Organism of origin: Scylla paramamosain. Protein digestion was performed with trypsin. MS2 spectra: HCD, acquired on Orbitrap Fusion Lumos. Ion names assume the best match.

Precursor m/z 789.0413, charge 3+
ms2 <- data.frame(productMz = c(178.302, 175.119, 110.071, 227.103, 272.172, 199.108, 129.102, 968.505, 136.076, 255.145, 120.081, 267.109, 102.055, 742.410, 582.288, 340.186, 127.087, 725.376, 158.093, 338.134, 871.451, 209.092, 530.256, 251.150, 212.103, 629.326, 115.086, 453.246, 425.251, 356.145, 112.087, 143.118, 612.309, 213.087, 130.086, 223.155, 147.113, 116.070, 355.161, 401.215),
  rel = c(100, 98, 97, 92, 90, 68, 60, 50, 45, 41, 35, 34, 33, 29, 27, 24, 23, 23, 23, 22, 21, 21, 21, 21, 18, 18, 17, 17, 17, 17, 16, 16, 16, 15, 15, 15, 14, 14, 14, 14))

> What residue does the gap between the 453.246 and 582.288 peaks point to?
The spacing comes out at 129.042. That corresponds to glutamate (E), residue mass 129.043.

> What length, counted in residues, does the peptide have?
A total of 20 residues.

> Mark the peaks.
m/z 175.119: y1
m/z 272.172: y2
m/z 401.215: y3
m/z 530.256: y4
m/z 629.326: y5
m/z 742.410: y6
m/z 871.451: y7
m/z 968.505: y8
m/z 453.246: b4
m/z 582.288: b5
m/z 158.093: y1-NH3
m/z 255.145: y2-NH3
m/z 725.376: y6-NH3
m/z 425.251: a4
m/z 199.108: int(EP-CO)
m/z 209.092: int(EP-H2O)
m/z 223.155: int(LH-CO)
m/z 227.103: int(EP)
m/z 251.150: int(LH)
m/z 267.109: int(HE)
m/z 338.134: int(EPE-H2O)
m/z 340.186: int(PEL)
m/z 356.145: int(EPE)
m/z 102.055: E immonium
m/z 110.071: H immonium
m/z 112.087: R-NH3 immonium

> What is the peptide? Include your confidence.
TTLHETETEPEEPELVEEPR - 99%

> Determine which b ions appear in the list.
b4 and b5.